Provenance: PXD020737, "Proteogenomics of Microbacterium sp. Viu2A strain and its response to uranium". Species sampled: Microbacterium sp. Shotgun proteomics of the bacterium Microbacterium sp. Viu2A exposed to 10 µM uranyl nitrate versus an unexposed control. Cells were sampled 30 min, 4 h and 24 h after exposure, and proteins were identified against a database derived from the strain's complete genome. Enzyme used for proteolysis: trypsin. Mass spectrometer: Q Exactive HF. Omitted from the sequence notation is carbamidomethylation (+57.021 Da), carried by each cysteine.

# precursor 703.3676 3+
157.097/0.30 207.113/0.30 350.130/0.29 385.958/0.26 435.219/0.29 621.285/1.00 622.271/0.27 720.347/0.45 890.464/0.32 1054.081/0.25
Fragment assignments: 435.219 [y5], 621.285 [y7 +GE], 720.347 [y8 +V], 890.464 [y10 +GI], 157.097 [b2 +GV]
Likeliest peptide: GVSFDLEAGKTLGIVGESGSGK (about even)
Precursor neutral mass: 2107.081 Da